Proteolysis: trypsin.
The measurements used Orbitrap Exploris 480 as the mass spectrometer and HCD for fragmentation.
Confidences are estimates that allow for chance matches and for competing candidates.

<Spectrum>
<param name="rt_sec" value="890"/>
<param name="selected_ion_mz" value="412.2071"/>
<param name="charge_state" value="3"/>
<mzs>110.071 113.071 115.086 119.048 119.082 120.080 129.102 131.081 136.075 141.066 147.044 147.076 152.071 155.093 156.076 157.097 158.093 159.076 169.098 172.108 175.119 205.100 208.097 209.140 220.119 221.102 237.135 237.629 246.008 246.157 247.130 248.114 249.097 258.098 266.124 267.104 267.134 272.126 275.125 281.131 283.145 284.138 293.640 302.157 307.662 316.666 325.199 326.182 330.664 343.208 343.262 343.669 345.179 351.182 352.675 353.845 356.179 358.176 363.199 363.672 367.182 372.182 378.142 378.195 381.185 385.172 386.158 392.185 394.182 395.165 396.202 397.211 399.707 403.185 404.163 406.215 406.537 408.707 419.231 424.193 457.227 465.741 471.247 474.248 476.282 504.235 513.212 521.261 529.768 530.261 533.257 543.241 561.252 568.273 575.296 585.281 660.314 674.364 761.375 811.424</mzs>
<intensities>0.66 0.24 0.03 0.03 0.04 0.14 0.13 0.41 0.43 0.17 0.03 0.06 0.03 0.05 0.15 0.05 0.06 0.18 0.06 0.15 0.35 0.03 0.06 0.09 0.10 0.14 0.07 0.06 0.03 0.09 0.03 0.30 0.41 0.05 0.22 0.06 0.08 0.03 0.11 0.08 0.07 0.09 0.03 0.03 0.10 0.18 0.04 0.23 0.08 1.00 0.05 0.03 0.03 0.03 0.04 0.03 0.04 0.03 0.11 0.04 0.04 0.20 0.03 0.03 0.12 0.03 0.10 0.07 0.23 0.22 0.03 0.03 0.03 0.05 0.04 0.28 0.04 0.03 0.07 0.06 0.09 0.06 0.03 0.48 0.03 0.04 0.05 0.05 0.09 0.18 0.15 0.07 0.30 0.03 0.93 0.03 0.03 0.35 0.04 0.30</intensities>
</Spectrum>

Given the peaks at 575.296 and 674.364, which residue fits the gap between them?
Gap of 99.068 observed, consistent with residue mass 99.068 for valine (V).

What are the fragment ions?
y1 +R = 175.119, y2 +A = 246.157, y3 +P = 343.208, y3^2 = 172.108, y4 +M = 474.248, y4^2 = 237.629, y5 +T = 575.296, y6 +V = 674.364, y7 +H = 811.424, y7^2 = 406.215, b2 +GT = 159.076, b4 +QH = 424.193, b5 +H = 561.252, b5^2 = 281.131, b6 +V = 660.314, b6^2 = 330.664, b7 +T = 761.375, b7^2 = 381.185, y1-NH3 = 158.093, y3-H2O = 325.199, y3-NH3 = 326.182, y4-NH3 = 457.227, y7-H2O^2 = 397.211, y8-H2O^2 = 465.741, y9-H2O^2 = 529.768, y9-NH3^2 = 530.261, b2-H2O = 141.066, b5-H2O = 543.241, b5-H2O^2 = 272.126, b7-H2O^2 = 372.182, a2 = 131.081, a5 = 533.257, precursor-NH3^3 = 406.537, internal-PA = 169.098, internal-HV-CO = 209.140, internal-HV = 237.135, internal-HH-CO = 247.130, internal-QH = 266.124, internal-HH = 275.125, internal-QHH = 403.185, immonium H = 110.071

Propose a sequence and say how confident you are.
1. GTQHHVTMPAR (0.99)